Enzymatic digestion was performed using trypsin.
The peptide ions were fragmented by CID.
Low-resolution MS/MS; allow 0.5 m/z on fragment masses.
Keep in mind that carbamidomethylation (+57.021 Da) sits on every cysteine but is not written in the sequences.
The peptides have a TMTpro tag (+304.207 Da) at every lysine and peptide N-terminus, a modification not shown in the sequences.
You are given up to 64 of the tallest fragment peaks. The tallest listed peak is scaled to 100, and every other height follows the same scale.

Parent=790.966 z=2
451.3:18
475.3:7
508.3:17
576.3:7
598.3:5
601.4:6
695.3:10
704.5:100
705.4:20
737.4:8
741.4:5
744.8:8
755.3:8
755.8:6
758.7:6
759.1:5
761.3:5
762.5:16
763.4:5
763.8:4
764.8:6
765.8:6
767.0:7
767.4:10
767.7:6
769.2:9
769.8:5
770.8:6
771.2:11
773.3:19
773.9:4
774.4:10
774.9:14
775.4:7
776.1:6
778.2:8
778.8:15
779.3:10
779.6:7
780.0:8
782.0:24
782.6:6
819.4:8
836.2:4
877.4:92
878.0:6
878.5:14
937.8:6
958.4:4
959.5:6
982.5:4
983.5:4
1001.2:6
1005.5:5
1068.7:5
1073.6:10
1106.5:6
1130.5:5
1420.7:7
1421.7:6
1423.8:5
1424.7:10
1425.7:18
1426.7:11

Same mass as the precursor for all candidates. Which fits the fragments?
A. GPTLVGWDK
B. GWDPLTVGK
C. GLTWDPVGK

(C)
Ion types: b and y; matched: 2 for A, 4 for B and 12 for C.

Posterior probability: 99%
Peak identities:
451.3	y1
508.3	y2
704.5	y4
819.4	y5
1005.5	y6
1106.5	y7
475.3	b2
576.3	b3
762.5	b4
877.4	b5
1073.6	b7
1130.5	b8
782.0	precursor-H2O++
705.4	y4 13C
763.4	b4 13C